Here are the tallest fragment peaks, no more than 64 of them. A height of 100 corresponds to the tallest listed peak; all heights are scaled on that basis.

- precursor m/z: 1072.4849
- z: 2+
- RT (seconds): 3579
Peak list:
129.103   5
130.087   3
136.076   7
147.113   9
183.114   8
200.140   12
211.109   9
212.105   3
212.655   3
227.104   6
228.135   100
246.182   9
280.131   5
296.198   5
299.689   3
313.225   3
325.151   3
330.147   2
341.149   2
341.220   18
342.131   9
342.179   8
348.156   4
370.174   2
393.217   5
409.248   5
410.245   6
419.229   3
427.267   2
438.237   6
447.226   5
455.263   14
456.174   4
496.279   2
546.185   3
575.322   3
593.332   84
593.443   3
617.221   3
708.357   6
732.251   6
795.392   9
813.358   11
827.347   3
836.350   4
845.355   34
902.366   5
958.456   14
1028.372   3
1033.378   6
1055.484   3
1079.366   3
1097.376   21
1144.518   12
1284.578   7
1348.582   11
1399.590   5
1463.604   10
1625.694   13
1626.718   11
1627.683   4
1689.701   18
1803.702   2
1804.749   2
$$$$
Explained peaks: 147.11 y1 +K, 246.18 y2 +V, 409.25 y3 +Y, 496.28 y4 +S, 593.33 y5 +P, 708.36 y6 +D, 795.39 y7 +S, 958.46 y8 +Y, 1144.52 y10 +AD, 1348.58 y12 +GM(+15.99), 1463.60 y13 +D, 1689.70 y15 +PE, 845.36 y15^2, 228.14 b2 +LN, 341.22 b3 +I, 455.26 b4 +N, 129.10 y1-H2O, 130.09 y1-NH3, 575.32 y5-H2O, 1284.58 y12-CH4SO, 1625.69 y15-CH4SO, 813.36 y15-CH4SO^2, 836.35 y15-H2O^2, 211.11 b2-NH3, 438.24 b4-NH3, 200.14 a2, 313.23 a3, 427.27 a4, 212.11 int NP, 227.10 int PE, 330.15 int PSY-H2O, 341.15 int NPE, 342.13 int PED, 342.18 int NIN, 348.16 int PSY, 447.23 int PSYV, 456.17 int NPED, 546.19 int PEDGM(+15.99), 617.22 int PEDGM(+15.99)A, 136.08 Y immonium
Assignment: LNINPEDGM(+15.99)ADYSDPSYVK, 99%
Molecular formula: C92H138N22O35S | Calculated monoisotopic mass: 2142.9416 Da | Backbone bonds with an ion: 14 of 18 | Species: Homo sapiens | Order not shown by the fragments: L1-N2, P5-E6, G8-M9, A10-D11

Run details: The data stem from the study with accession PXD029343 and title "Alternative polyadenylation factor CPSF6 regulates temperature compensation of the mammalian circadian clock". In terms of species, the sample is from Homo sapiens. Recorded for this sample: strain: U-2 OS; material: cells. The enzyme used for digestion was trypsin. Instrument = Q Exactive HF; fragmentation = HCD.